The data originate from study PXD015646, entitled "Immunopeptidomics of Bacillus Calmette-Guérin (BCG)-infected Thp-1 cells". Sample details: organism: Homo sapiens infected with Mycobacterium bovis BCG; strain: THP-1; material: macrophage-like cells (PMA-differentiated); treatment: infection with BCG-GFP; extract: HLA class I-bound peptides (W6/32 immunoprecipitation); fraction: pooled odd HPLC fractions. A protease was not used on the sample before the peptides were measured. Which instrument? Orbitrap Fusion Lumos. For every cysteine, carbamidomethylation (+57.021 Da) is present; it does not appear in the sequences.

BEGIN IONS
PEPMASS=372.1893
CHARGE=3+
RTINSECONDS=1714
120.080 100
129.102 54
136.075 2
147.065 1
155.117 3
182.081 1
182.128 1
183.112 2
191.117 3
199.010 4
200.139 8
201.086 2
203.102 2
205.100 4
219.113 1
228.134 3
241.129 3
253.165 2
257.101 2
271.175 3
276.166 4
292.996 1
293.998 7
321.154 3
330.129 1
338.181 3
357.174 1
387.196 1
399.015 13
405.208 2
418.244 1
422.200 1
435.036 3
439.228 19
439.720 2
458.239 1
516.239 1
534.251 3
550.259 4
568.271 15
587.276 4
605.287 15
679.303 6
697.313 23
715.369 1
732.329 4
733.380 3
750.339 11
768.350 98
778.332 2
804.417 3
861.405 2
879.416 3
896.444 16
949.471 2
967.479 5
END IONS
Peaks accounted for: y1 at 182.081, y2 at 338.181, y3 at 439.228, y4 at 568.271, y5 at 697.313, y6 at 768.350, y7 at 896.444, y8 at 967.479, b2 at 219.113, b4 at 418.244, y2-NH3 at 321.154, y3-NH3 at 422.200, y4-H2O at 550.259, y5-H2O at 679.303, y6-H2O at 750.339, y7-NH3 at 879.416, y7-H2O 2+ at 439.720, y8-H2O at 949.471, b8-H2O 2+ at 458.239, a2 at 191.117, int AK at 200.139, int AE at 201.086, int AKA at 271.175, int AEE at 330.129, int ETR at 387.196, int EETR at 516.239, Imm-F at 120.080, Imm-Y at 136.075
Leading candidate: FAKAEETRY
Certainty: 99%
Competing matches: none found
Backbone bonds with an ion: 8 of 8
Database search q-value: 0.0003
Stretches of unproven order: none